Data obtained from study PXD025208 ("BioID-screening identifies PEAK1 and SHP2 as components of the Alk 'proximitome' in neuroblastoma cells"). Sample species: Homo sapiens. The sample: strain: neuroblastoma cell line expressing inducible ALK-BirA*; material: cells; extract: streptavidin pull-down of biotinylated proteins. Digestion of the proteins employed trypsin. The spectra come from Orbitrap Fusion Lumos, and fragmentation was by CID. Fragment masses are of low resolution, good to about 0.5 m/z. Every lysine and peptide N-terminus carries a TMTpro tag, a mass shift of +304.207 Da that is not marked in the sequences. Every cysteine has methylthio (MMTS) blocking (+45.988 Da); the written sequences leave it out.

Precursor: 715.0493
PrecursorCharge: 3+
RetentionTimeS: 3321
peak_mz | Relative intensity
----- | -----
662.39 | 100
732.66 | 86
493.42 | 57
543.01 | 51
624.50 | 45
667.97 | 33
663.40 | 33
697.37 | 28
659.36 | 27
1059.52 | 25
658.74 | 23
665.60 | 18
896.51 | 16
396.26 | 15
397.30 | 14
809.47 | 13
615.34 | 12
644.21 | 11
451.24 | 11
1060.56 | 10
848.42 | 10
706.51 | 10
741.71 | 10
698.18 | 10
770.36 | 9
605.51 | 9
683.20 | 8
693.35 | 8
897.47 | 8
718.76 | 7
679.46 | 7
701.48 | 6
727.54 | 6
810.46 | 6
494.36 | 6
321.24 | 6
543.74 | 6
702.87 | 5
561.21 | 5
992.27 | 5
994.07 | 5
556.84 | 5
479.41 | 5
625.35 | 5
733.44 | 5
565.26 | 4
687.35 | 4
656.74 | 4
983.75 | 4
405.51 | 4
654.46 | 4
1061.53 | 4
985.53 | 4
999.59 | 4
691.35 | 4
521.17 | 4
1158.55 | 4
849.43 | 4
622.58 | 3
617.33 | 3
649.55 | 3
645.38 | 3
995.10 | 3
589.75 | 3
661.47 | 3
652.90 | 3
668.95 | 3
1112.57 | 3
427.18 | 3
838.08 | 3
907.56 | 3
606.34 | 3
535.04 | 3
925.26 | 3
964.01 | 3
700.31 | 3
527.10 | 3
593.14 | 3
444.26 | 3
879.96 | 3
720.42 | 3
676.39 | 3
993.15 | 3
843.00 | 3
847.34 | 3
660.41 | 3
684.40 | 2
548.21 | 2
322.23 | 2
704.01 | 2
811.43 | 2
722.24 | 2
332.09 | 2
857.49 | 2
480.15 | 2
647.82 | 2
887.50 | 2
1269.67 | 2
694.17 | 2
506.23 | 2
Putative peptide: VGEEEHVYSFPNK, 99%
Modifications: only the fixed ones
Monoisotopic mass: 2142.1243 Da
Error: +0.8 ppm
Explained intensity: 58%
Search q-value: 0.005
Measured neutral mass: 2142.126 Da
Fragment assignments: 451.24 = y_1, 565.26 = y_2, 662.39 = y_3, 809.47 = y_4, 896.51 = y_5, 1059.52 = y_6, 1158.55 = y_7, 848.42 = b_5, 985.53 = b_6, 493.42 = b_6(2+), 543.01 = b_7(2+), 624.50 = b_8(2+), 667.97 = b_9(2+), 741.71 = b_10(2+), 615.34 = b_8-H2O(2+), 658.74 = b_9-H2O(2+), 732.66 = b_10-H2O(2+), 663.40 = y_3+i, 810.46 = y_4+i, 849.43 = b_5+i, 897.47 = y_5+i, 1060.56 = y_6+i